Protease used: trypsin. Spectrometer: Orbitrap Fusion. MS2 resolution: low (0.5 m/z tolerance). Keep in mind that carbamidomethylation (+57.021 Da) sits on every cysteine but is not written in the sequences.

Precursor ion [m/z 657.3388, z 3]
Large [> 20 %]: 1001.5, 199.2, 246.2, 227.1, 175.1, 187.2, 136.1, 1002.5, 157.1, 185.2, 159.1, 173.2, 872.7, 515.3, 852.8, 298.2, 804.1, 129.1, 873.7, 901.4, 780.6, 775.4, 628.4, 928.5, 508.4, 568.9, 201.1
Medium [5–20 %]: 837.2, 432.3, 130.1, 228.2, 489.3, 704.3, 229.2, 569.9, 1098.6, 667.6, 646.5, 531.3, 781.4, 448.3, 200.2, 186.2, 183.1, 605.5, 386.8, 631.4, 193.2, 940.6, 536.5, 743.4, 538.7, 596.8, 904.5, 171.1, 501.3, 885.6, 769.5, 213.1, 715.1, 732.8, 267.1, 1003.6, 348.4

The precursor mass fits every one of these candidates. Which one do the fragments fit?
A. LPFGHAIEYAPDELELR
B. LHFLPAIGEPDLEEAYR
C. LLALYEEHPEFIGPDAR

Answer: C, LLALYEEHPEFIGPDAR.

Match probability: 0.99
Fragment annotation:
175.1,y1
246.2,y2
515.3,y5
628.4,y6
775.4,y7
904.5,y8
1001.5,y9
501.3,y9++
780.6,y13++
837.2,y14++
872.7,y15++
227.1,b2
298.2,b3
157.1,y1-H2O
199.2,a2
136.1,immonium Y
1002.5,y9 iso1